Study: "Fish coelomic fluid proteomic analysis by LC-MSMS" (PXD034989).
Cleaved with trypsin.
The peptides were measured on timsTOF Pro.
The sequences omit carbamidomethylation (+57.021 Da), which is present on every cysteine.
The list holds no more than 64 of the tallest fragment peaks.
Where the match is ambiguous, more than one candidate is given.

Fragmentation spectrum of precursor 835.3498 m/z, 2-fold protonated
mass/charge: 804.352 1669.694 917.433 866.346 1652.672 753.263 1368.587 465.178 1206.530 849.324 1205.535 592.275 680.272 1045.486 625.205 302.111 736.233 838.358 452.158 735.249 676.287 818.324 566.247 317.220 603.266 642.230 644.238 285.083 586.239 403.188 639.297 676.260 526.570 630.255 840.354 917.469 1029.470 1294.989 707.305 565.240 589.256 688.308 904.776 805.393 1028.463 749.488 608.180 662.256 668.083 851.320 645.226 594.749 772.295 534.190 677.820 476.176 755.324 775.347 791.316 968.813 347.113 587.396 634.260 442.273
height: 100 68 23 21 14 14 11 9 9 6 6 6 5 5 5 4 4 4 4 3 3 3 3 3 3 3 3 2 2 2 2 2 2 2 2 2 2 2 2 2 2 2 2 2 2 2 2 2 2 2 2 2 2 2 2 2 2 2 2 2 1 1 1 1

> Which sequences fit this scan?
#1 WDYCQIPDCDGLK: 0.99

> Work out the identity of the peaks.
317.220 = y3, 592.275 = y5, 707.305 = y6, 804.352 = y7, 917.433 = y8, 1045.486 = y9, 1205.535 = y10, 603.266 = y10(2+), 1368.587 = y11, 302.111 = b2, 465.178 = b3, 625.205 = b4, 753.263 = b5, 866.346 = b6, 1028.463 = y9-NH3, 594.749 = y10-NH3(2+), 676.287 = y11-NH3(2+), 735.249 = b5-H2O, 736.233 = b5-NH3, 849.324 = b6-NH3, 838.358 = a6, 1669.694 = p, 452.158 = internal YCQ, 565.240 = internal YCQI, 1029.470 = y9-NH3+i, 1206.530 = y10+i

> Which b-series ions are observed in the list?
b2, b3, b4, b5 and b6.